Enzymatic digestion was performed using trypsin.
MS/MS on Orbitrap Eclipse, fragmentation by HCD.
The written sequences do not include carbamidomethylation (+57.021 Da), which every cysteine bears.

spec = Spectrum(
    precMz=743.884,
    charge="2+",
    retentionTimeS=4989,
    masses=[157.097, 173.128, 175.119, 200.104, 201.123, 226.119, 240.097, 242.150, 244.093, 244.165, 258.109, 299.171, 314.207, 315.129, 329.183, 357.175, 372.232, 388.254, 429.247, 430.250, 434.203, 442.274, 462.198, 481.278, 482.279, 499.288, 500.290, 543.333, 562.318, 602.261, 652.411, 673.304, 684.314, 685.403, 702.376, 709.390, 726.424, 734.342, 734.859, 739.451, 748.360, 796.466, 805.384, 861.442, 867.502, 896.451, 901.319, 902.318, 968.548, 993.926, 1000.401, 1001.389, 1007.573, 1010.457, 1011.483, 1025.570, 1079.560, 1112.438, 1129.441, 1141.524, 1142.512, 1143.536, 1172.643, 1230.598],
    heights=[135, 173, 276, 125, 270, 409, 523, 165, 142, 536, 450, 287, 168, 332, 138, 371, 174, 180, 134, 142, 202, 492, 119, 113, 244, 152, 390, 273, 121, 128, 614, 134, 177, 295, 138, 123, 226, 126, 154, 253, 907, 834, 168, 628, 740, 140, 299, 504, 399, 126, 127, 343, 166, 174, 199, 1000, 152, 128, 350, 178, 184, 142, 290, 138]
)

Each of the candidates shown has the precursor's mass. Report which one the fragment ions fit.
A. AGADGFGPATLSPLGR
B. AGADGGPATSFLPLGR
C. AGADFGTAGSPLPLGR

C

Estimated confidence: almost certain, 99%
Assignments: y1 at 175.119; b3 at 200.104; internal GAD at 244.093; b4 at 315.129; a5 at 434.203; y4 at 442.274; b5 at 462.198; b7-H2O at 602.261; y6 at 652.411; y7 at 739.451; y8 at 796.466; y9 at 867.502; y10 at 968.548; y11-H2O at 1007.573; y11 at 1025.570; y12 at 1172.643